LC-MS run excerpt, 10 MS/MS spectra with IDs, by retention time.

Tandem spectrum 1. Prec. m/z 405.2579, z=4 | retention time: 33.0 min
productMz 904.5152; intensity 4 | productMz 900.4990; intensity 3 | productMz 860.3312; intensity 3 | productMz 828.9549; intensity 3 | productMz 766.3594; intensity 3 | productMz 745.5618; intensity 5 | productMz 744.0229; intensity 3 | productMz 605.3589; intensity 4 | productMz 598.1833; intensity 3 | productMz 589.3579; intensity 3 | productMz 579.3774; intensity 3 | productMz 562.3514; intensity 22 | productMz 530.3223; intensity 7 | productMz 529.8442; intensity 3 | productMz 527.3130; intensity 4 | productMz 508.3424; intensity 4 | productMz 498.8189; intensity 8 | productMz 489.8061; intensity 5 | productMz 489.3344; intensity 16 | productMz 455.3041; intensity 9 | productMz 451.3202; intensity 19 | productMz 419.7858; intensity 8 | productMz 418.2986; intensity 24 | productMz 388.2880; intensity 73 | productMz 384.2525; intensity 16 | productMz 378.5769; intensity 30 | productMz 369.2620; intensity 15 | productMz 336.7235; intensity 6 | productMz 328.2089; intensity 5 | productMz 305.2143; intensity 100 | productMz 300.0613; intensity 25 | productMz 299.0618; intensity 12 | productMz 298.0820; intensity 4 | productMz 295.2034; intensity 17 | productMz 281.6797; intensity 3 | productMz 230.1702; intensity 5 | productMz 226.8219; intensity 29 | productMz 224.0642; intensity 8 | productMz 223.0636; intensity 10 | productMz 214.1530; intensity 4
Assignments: y1 +K[TMTpro] at 451.3202; y2 +G at 508.3424; b1^2+ +[TMTpro]-K[TMTpro] at 369.2620; b2^2+ +T at 419.7858; b3^2+ +A at 455.3041; b4^2+ +S at 498.8189; y3-17 at 605.3589; tag ion at 305.2143
Top candidate: [TMTpro]-K[TMTpro]TASNGK[TMTpro] (probable, 90%)
Mods: a TMTpro tag on the N-terminus, a TMTpro tag on K1 and a TMTpro tag on K7
Calculated monoisotopic mass: 1617.0031 Da
Precursor error: -0.4 ppm
Bond coverage: 6 of 6
Residues the ladder does not order: none

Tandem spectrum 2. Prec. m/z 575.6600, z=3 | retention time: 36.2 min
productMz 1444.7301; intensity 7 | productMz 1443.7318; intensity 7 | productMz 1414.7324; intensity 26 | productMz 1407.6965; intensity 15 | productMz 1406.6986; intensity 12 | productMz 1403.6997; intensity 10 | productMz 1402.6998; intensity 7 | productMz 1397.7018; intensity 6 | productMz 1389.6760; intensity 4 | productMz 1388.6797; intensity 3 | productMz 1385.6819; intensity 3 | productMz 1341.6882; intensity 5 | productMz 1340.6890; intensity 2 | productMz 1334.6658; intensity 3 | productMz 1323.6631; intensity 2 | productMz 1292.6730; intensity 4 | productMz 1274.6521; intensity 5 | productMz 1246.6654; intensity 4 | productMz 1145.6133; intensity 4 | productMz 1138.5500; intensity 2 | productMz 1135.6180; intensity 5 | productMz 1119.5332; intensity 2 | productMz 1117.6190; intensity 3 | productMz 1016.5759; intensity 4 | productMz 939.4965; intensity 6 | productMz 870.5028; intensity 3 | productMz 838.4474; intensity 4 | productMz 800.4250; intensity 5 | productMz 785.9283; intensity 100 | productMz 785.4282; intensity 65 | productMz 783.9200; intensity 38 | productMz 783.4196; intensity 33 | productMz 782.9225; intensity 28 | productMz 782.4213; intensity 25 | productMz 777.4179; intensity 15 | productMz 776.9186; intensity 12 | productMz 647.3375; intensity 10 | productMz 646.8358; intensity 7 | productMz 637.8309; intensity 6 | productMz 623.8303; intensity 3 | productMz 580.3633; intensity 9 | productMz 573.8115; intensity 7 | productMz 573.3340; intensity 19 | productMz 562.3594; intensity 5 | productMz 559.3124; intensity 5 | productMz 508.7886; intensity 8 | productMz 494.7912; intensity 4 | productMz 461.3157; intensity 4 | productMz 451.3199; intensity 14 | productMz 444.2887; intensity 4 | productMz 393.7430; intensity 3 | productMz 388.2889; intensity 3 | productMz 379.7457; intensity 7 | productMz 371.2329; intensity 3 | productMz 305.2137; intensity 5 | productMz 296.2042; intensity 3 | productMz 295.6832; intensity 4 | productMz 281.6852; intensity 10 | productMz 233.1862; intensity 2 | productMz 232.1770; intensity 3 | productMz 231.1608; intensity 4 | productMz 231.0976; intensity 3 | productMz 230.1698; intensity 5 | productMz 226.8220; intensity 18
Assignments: y1 +K[TMTpro] at 451.3199; y2 +E at 580.3633; y4 +EE at 838.4474; y5 +T at 939.4965; y7 +PV at 1135.6180; b1 +[TMTpro]-R at 461.3157; b1^2+ at 231.1608; b2^2+ +E at 295.6832; b4^2+ +PV at 393.7430; b6 +TE at 1016.5759; b6^2+ at 508.7886; b7 +E at 1145.6133; b8 +E at 1274.6521; b8^2+ at 637.8309; y7-18^2+ at 559.3124; y8-18^2+ at 623.8303; b2-17 at 573.3340; b5-17 at 870.5028; a2 at 562.3594; a7 at 1117.6190; a8 at 1246.6654; tag ion at 305.2137
Top candidate: [TMTpro]-REPVTEEEK[TMTpro] (confident, 99%)
Mods: a TMTpro tag on the N-terminus and a TMTpro tag on K9
Calculated monoisotopic mass: 1723.9602 Da
Precursor error: -1.2 ppm
Bond coverage: 7 of 8
Residues the ladder does not order: P3-V4

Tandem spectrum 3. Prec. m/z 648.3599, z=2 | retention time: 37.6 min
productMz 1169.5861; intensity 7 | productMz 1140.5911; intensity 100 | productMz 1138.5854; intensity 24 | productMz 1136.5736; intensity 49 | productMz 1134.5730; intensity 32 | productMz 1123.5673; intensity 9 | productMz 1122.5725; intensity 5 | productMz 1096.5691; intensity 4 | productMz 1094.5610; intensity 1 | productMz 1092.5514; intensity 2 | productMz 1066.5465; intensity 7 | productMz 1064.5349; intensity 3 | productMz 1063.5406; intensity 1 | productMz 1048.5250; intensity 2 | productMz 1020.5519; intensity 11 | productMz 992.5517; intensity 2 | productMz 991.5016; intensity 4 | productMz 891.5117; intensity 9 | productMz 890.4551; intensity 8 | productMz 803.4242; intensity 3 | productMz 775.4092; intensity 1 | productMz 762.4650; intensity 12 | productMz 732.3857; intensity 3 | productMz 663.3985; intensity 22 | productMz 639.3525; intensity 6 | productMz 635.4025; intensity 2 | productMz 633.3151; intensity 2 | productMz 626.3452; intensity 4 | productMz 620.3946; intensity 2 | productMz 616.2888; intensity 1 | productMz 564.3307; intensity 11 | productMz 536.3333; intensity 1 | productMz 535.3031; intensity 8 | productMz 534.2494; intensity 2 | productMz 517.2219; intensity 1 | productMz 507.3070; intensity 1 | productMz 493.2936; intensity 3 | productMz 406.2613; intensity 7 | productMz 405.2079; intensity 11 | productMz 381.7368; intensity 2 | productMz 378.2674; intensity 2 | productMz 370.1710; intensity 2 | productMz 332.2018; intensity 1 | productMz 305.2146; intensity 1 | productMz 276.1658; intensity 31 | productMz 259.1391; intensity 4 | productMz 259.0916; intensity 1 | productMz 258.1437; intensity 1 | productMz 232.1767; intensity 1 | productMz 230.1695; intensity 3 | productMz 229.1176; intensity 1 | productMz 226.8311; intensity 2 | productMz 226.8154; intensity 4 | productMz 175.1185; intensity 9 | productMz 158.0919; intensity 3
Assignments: y1 +R at 175.1185; y2 +T at 276.1658; y3 +E at 405.2079; y4 +E at 534.2494; y5 +V at 633.3151; y6 +V at 732.3857; y7 +A at 803.4242; y8 +S at 890.4551; b1 +[TMTpro]-T at 406.2613; b2 +S at 493.2936; b3 +A at 564.3307; b4 +V at 663.3985; b5 +V at 762.4650; b6 +E at 891.5117; b7 +E at 1020.5519; y1-17 at 158.0919; y2-17 at 259.1391; y4-17 at 517.2219; y5-17 at 616.2888; a1 at 378.2674; a3 at 536.3333; a4 at 635.4025; a7 at 992.5517; parent-18^2+ at 639.3525; internal-SAV at 258.1437; tag ion at 305.2146
Top candidate: [TMTpro]-TSAVVEETR (confident, 99%)
Mods: a TMTpro tag on the N-terminus
Calculated monoisotopic mass: 1294.7053 Da
Precursor error: -0.1 ppm
Bond coverage: 8 of 8
Residues the ladder does not order: none

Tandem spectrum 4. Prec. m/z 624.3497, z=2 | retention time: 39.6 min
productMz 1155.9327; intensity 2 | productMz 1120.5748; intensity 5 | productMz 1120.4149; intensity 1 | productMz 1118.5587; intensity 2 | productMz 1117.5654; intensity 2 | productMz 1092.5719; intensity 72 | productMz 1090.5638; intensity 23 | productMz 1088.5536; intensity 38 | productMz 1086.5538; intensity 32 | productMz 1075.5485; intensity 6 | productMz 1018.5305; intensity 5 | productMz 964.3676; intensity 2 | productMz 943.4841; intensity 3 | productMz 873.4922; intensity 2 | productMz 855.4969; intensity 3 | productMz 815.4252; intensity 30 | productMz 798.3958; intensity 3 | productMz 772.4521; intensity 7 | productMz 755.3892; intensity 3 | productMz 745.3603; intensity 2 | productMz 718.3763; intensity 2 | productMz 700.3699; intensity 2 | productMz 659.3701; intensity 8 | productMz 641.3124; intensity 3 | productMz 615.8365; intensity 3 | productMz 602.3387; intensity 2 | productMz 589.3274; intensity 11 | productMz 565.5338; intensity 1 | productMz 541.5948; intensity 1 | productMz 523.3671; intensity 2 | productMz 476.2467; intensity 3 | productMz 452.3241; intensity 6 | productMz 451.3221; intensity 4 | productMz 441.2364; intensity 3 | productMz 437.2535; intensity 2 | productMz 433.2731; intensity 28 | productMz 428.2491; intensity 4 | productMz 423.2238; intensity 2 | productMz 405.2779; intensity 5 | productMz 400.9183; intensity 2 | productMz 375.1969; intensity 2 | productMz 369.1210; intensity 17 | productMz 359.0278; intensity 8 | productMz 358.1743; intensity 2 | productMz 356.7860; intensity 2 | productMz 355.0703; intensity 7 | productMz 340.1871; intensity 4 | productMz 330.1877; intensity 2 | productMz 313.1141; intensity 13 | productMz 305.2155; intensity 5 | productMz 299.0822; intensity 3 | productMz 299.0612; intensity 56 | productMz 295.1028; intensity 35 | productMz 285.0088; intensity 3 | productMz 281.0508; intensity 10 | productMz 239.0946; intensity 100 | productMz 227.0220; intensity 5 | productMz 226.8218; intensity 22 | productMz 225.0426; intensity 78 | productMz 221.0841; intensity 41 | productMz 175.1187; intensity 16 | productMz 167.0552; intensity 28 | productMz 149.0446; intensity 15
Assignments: y1 +R at 175.1187; y3 +AE at 375.1969; y4 +T at 476.2467; y5 +L at 589.3274; y6 +E at 718.3763; y7 +P at 815.4252; b1 +[TMTpro]-Q at 433.2731; b3 +PE at 659.3701; b4 +L at 772.4521; b5 +T at 873.4922; y3-17 at 358.1743; y6-18 at 700.3699; y7-17 at 798.3958; b5-18 at 855.4969; a1 at 405.2779; parent-17^2+ at 615.8365; tag ion at 305.2155
Top candidate: [TMTpro]-QPELTAER (confident, 99%)
Mods: a TMTpro tag on the N-terminus
Calculated monoisotopic mass: 1246.6842 Da
Precursor error: +0.5 ppm
Bond coverage: 6 of 7
Residues the ladder does not order: A6-E7

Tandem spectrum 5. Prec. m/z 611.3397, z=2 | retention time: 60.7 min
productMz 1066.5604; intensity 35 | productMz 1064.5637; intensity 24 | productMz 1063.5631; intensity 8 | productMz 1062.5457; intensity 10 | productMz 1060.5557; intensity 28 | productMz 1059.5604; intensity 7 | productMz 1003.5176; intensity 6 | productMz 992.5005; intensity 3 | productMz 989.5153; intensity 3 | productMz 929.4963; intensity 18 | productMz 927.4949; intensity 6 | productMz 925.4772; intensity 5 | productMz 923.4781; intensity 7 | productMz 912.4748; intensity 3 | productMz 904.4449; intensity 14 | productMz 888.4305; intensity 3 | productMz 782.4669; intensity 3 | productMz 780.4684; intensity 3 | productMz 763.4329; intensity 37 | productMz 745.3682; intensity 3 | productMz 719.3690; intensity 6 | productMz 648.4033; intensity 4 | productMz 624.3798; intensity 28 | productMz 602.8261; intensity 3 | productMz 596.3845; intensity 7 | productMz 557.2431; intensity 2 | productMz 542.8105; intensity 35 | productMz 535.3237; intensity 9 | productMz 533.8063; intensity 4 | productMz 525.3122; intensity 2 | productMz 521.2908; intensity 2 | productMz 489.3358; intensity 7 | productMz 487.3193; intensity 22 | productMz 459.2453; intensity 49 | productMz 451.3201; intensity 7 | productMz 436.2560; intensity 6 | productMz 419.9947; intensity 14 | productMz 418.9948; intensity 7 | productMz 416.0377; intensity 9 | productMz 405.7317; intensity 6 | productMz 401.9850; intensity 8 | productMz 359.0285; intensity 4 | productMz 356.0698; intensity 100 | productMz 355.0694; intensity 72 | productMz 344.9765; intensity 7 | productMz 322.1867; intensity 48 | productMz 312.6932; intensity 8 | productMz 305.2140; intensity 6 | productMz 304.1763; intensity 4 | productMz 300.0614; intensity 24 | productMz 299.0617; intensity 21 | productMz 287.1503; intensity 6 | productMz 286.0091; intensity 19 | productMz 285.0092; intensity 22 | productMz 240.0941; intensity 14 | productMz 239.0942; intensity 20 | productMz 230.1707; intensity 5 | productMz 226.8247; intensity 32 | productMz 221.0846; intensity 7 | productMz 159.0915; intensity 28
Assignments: y3 +FRH at 459.2453; b1 +[TMTpro]-M at 436.2560; b2 +V at 535.3237; b3 +I at 648.4033; b4 +D at 763.4329; b6^2+ +FR at 533.8063; y4-17 at 557.2431; parent-17^2+ at 602.8261; tag ion at 305.2140
Top candidate: [TMTpro]-MVIDFRH (probable, 90%)
Mods: a TMTpro tag on the N-terminus
Calculated monoisotopic mass: 1220.6661 Da
Precursor error: -1.0 ppm
Bond coverage: 5 of 6
Residues the ladder does not order: F5-R6

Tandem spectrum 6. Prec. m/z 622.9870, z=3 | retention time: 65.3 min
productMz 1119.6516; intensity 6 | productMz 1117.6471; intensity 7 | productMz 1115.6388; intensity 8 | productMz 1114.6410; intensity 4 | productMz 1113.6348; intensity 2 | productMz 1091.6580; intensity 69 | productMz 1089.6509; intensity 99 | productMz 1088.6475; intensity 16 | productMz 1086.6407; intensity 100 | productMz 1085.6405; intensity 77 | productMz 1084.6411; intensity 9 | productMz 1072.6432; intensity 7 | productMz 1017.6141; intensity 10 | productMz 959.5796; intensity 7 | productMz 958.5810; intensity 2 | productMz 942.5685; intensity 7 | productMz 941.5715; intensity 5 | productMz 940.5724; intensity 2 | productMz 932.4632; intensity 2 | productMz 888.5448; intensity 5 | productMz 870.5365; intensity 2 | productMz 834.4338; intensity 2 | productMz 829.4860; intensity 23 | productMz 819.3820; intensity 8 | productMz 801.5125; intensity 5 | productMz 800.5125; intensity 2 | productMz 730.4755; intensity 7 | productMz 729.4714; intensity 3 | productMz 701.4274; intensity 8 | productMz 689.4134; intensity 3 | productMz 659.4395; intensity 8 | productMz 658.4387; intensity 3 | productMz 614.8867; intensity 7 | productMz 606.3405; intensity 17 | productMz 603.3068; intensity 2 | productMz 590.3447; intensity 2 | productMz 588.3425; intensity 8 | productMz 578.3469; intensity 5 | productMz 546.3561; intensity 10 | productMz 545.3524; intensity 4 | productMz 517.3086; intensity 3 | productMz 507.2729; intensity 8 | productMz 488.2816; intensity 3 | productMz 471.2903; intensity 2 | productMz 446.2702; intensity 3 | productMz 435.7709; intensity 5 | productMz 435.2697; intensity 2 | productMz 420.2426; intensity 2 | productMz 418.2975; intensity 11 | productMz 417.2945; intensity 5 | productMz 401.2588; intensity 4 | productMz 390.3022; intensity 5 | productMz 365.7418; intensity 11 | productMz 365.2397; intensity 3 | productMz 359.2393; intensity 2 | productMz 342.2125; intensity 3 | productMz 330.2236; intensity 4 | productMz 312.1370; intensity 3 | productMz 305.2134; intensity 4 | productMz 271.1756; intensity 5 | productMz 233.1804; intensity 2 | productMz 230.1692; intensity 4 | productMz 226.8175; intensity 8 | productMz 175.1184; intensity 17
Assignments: y1 +R at 175.1184; y3 +IA at 359.2393; y4 +E at 488.2816; y5 +D at 603.3068; y7 +SE at 819.3820; y8 +L at 932.4632; b1 +[TMTpro]-D at 420.2426; b2 +S at 507.2729; b3 +V at 606.3405; b5 +PM at 834.4338; y3-17 at 342.2125; a3 at 578.3469; tag ion at 305.2134
Top candidate: [TMTpro]-DSVPMTLSEDEIAR (probable, 90%)
Mods: a TMTpro tag on the N-terminus
Calculated monoisotopic mass: 1865.9365 Da
Precursor error: +1.4 ppm
Bond coverage: 10 of 13
Residues the ladder does not order: P4-M5, S8-E9, I12-A13

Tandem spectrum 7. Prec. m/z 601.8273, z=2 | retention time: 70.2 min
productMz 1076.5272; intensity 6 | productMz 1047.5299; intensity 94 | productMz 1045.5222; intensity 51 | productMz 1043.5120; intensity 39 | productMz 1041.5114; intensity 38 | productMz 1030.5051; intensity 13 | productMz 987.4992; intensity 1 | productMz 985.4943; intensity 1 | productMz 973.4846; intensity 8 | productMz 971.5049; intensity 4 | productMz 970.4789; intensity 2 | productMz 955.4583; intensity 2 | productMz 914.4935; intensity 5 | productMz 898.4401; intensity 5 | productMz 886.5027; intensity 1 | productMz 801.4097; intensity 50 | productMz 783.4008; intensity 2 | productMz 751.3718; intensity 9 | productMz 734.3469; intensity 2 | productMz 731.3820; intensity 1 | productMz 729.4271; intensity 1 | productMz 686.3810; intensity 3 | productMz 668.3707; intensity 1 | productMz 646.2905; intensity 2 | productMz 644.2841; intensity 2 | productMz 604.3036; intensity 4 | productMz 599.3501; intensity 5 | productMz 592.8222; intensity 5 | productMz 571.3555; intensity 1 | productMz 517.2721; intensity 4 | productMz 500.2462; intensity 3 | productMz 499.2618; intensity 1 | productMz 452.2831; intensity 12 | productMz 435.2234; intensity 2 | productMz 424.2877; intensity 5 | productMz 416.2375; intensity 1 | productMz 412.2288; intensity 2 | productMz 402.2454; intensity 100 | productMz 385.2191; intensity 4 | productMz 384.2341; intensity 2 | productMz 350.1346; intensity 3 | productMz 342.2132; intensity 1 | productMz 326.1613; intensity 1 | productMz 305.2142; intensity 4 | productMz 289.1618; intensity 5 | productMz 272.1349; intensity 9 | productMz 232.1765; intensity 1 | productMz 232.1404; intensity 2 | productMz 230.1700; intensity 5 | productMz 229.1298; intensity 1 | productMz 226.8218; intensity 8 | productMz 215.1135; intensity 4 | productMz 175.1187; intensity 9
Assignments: y1 +R at 175.1187; y2 +G at 232.1404; y3 +G at 289.1618; y4 +I at 402.2454; y5 +D at 517.2721; y6 +S at 604.3036; y7 +F at 751.3718; b1 +[TMTpro]-F at 452.2831; b2 +F at 599.3501; b3 +S at 686.3810; b4 +D at 801.4097; b5 +I at 914.4935; y2-17 at 215.1135; y3-17 at 272.1349; y4-18 at 384.2341; y4-17 at 385.2191; y5-18 at 499.2618; y5-17 at 500.2462; y7-17 at 734.3469; b3-18 at 668.3707; b4-18 at 783.4008; a1 at 424.2877; a2 at 571.3555; a5 at 886.5027; parent-18^2+ at 592.8222; internal-FSD at 350.1346; tag ion at 305.2142
Top candidate: [TMTpro]-FFSDIGGR (confident, 99%)
Mods: a TMTpro tag on the N-terminus
Calculated monoisotopic mass: 1201.6416 Da
Precursor error: -1.3 ppm
Bond coverage: 7 of 7
Residues the ladder does not order: none

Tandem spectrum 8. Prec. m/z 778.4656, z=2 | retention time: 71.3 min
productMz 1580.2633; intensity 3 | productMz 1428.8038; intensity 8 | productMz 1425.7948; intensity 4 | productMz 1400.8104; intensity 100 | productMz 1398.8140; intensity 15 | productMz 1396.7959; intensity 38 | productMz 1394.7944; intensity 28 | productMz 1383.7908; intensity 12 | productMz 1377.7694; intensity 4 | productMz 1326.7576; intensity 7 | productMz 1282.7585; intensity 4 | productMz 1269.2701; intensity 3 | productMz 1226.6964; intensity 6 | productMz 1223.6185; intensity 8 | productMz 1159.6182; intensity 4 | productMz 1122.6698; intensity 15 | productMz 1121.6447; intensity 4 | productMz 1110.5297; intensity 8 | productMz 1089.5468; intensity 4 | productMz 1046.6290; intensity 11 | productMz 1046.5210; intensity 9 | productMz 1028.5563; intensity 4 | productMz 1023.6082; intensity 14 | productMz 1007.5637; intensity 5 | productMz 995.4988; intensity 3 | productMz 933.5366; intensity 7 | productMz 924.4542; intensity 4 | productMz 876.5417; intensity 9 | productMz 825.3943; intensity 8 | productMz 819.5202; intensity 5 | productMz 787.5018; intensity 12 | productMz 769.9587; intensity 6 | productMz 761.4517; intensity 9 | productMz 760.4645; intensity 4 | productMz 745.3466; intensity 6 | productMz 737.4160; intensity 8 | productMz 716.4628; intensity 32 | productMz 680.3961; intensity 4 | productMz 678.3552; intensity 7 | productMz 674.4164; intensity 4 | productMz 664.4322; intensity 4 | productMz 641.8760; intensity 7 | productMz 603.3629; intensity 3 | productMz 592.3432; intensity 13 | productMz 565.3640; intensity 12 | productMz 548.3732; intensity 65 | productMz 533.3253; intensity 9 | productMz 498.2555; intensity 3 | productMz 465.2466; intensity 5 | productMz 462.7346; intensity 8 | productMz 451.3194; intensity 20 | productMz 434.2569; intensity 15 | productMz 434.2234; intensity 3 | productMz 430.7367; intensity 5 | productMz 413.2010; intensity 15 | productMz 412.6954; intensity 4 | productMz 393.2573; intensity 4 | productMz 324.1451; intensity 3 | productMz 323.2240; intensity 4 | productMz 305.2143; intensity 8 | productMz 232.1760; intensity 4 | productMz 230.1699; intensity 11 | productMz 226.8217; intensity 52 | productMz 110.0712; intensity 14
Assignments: y7 at 819.5202; y8 +G at 876.5417; y9 +F at 1023.6082; y10 +V at 1122.6698; b1 +[TMTpro]-E at 434.2569; b2 +V at 533.3253; b3 +F at 680.3961; b4 +G at 737.4160; b6 +PV at 933.5366; b7 +L at 1046.6290; b8^2+ +H at 592.3432; b9 +V at 1282.7585; b9^2+ at 641.8760; parent-17^2+ at 769.9587; immonium H at 110.0712; tag ion at 305.2143
Top candidate: [TMTpro]-EVFGPVLHVVR (confident, 99%)
Mods: a TMTpro tag on the N-terminus
Calculated monoisotopic mass: 1554.9207 Da
Precursor error: -2.6 ppm
Bond coverage: 8 of 10
Residues the ladder does not order: P5-V6, V10-R11

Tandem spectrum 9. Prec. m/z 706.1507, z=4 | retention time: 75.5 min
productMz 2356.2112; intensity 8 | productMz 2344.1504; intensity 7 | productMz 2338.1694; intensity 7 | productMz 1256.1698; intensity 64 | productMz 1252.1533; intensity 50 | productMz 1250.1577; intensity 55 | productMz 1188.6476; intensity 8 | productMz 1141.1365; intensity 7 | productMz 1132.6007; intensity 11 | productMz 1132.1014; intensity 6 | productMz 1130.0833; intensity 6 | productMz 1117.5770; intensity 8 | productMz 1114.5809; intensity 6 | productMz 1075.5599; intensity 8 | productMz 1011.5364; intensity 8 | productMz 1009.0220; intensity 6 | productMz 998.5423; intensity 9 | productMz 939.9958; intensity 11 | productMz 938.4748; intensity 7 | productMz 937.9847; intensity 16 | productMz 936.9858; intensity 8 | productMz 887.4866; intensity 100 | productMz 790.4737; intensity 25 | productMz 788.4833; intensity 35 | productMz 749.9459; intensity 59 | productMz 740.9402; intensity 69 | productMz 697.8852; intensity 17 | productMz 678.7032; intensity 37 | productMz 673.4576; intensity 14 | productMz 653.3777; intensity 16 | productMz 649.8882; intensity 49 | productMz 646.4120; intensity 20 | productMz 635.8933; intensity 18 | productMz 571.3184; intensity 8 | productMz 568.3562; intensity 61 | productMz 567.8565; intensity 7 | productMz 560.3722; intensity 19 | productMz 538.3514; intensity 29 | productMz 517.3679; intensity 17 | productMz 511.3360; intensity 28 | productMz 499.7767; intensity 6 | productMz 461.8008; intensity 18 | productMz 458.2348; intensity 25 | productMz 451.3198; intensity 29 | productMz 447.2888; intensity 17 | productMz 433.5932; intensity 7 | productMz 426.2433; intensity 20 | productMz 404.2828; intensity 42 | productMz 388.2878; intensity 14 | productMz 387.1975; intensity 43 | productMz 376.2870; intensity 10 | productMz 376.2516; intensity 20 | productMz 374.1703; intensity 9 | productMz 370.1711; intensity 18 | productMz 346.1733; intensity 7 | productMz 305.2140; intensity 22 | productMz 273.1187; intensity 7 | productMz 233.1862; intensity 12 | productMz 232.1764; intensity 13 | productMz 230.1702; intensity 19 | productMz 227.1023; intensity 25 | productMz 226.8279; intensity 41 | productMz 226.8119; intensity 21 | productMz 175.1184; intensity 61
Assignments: y1 +K[TMTpro] at 451.3198; y2 +S at 538.3514; y3 +D at 653.3777; y5^2+ +PT at 426.2433; y6 +F at 998.5423; y6^2+ at 499.7767; b4^2+ at 461.8008; b5^2+ +V at 511.3360; b6^2+ +N at 568.3562; b7^2+ +Y at 649.8882; b9^2+ +LS at 749.9459; b9-18^2+ at 740.9402; b10-18^2+ at 790.4737; internal-FPT at 346.1733; internal-PEF at 374.1703; tag ion at 305.2140
Top candidate: [TMTpro]-GK[TMTpro]GAVNYLSVPEFPTDSK[TMTpro] (confident, 99%)
Mods: a TMTpro tag on the N-terminus, a TMTpro tag on K2 and a TMTpro tag on K18
Calculated monoisotopic mass: 2820.5843 Da
Precursor error: -3.8 ppm
Bond coverage: 10 of 17
Residues the ladder does not order: G1-A4, L8-S9, V10-E12, P14-T15

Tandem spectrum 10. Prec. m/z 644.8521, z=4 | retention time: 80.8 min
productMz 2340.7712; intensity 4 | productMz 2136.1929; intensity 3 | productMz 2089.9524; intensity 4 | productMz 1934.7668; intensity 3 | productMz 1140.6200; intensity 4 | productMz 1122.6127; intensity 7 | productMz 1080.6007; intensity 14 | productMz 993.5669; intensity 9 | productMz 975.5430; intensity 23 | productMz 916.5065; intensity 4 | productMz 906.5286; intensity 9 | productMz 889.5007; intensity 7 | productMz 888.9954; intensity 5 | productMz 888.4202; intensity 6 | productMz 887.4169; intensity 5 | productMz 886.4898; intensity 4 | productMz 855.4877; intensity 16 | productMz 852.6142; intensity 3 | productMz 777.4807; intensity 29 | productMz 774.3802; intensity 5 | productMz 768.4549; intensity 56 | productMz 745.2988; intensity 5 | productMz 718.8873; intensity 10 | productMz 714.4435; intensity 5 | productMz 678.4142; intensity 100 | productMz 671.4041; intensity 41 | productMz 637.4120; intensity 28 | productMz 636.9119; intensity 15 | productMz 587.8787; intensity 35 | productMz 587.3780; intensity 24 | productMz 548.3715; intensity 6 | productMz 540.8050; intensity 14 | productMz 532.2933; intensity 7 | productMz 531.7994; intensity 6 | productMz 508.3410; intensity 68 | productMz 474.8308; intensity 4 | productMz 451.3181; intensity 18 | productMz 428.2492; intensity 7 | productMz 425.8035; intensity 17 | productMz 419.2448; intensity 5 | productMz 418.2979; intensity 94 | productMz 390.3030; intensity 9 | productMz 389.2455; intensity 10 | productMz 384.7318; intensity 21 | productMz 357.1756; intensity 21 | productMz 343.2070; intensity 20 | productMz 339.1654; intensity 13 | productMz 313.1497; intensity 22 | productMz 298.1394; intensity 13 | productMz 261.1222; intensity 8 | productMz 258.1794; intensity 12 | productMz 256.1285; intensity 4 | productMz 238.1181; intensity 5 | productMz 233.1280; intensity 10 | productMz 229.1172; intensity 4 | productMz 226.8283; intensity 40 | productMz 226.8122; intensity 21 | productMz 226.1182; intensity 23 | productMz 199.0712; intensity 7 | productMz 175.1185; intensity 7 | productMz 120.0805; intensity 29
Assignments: y1 +K[TMTpro] at 451.3181; y2 +G at 508.3410; y3 +Y at 671.4041; y4 +P at 768.4549; y4^2+ at 384.7318; y5 +S at 855.4877; y5^2+ at 428.2492; y7 +PQ at 1080.6007; y7^2+ at 540.8050; y11^2+ at 718.8873; b1 +[TMTpro]-I at 418.2979; b3 +PY at 678.4142; b4 +V at 777.4807; b5 +E at 906.5286; b7 +SF at 1140.6200; y5-18^2+ at 419.2448; y7-18^2+ at 531.7994; y7-17^2+ at 532.2933; b6-18 at 975.5430; b7-18 at 1122.6127; a1 at 390.3030; internal-PQ at 226.1182; internal-VE at 229.1172; internal-PY-28 at 233.1280; internal-PTG-18 at 238.1181; internal-PTG at 256.1285; internal-PY at 261.1222; internal-PQS at 313.1497; internal-PTGT at 357.1756; immonium F at 120.0805
Top candidate: [TMTpro]-IPYVESFPTGTPQSPYGK[TMTpro] (confident, 99%)
Mods: a TMTpro tag on the N-terminus and a TMTpro tag on K18
Calculated monoisotopic mass: 2575.3819 Da
Precursor error: -1.0 ppm
Bond coverage: 11 of 17
Residues the ladder does not order: P2-Y3, S6-F7, P8-T11, P12-Q13

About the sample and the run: Digestion of the proteins employed trypsin. MS/MS acquired on Orbitrap Fusion Lumos.